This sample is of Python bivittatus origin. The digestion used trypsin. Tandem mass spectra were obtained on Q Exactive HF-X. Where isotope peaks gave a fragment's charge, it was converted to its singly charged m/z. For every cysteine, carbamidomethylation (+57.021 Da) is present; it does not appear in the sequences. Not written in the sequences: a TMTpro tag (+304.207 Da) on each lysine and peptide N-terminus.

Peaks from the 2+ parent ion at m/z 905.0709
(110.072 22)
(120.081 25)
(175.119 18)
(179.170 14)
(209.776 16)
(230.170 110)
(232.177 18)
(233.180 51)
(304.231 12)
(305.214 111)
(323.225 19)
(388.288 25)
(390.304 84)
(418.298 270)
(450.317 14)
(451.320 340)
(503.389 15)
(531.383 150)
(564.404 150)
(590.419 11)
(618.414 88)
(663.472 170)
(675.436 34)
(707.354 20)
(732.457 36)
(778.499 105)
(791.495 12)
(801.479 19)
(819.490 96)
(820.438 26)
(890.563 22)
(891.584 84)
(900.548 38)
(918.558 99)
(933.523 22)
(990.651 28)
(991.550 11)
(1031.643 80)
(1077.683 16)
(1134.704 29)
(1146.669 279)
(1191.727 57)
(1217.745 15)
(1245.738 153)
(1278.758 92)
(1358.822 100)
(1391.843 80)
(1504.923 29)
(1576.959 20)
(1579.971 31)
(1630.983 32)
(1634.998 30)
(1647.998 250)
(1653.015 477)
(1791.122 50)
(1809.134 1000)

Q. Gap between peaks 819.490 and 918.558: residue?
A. They sit 99.068 apart, and that matches valine (V) (residue mass 99.068).

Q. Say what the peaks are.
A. 1809.134 = p, 451.320 = y1, 1146.669 = b9, 418.298 = b1, 663.472 = y3, 1245.738 = b10, 531.383 = b2, 564.404 = y2, 305.214 = tag ion, 778.499 = y4, 1358.822 = b11, 918.558 = b7, 819.490 = b6, 1278.758 = y10, 618.414 = b3, 390.304 = a1, 891.584 = y5, 1391.843 = y11, 1031.643 = b8, 1191.727 = y9, 900.548 = b7-H2O, 732.457 = b5, 675.436 = b4, 1134.704 = y8, 990.651 = y6, 890.563 = a7, 801.479 = b6-H2O, 1077.683 = y7, 503.389 = a2, 1217.745 = a10, 791.495 = a6, 590.419 = a3

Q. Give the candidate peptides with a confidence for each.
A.
  LLSGGSVLDVIK, 0.99

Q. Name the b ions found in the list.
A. b1, b2, b3, b4, b5, b6, b7, b8, b9, b10 and b11.

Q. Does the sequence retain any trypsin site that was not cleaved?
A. No.

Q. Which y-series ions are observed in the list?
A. y1, y2, y3, y4, y5, y6, y7, y8, y9, y10 and y11.